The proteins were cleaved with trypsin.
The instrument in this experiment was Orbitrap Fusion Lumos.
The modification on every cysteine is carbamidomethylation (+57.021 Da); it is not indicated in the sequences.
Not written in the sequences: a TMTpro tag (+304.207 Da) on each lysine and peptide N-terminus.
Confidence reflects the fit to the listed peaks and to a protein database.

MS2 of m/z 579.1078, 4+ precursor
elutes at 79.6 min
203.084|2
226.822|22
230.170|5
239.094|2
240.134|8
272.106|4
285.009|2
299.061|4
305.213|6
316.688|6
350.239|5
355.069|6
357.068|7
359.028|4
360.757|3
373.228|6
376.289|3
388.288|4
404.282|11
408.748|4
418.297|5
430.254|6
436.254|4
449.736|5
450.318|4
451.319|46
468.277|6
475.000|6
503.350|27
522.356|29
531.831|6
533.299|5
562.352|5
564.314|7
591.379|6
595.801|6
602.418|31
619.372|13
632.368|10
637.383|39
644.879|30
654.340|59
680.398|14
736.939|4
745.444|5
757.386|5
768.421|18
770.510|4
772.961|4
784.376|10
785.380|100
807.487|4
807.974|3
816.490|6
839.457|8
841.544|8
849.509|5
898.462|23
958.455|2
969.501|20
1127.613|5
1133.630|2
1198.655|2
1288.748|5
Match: VVVPAAIAPEINDKIR - high
Mods: only the fixed ones; Molecular formula: C93[13C]14H183N23[15N]4O28; Calculated mass: 2312.4077 Da; Precursor error: -2.4 ppm; Bonds covered: 10 of 15; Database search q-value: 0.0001; Observed mass: 2312.402 Da
Peak annotations: 637.38 y15+++, 602.42 b3+, 644.88 y8++, 503.35 b2+, 680.40 y9++, 404.28 b1+, 841.54 b6+, 240.13 internal PAA, 305.21 cleaved tag, 430.25 y8+++, 531.83 y6++, 1288.75 y8+, 736.94 y10++, 770.51 b5+, 360.76 y3++, 376.29 a1+, 807.97 y12++